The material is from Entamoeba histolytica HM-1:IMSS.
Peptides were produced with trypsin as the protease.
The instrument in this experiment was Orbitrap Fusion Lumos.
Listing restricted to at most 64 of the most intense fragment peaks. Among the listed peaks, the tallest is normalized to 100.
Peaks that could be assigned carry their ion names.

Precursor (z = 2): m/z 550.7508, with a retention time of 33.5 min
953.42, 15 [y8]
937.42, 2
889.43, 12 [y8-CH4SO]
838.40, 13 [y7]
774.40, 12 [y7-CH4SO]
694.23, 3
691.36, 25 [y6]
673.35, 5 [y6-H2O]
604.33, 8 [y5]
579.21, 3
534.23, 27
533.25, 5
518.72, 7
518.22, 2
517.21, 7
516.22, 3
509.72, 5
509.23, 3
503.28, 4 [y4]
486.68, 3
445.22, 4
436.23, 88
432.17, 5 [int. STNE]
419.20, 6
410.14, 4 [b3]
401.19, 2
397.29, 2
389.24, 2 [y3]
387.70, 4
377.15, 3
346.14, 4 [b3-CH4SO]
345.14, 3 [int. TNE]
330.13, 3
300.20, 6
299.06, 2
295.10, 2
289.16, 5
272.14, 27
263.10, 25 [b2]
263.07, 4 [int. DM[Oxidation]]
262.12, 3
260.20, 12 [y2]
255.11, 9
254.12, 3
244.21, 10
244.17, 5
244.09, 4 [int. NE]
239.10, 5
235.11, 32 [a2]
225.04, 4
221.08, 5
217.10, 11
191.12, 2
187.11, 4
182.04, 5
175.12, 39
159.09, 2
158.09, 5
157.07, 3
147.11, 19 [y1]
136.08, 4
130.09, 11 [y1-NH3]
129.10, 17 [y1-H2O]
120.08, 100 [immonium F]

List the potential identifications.
FDM[Oxidation]STNEIK
Match confidence: 99%

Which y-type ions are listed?
y1, y2, y3, y4, y5, y6, y7 and y8.

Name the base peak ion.
m/z: 120.08 | Ion: immonium F | Description: the immonium ion of phenylalanine

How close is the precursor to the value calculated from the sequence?
Compared with the calculated m/z (550.7501), the error amounts to +1.3 ppm.

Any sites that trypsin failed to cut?
No, none.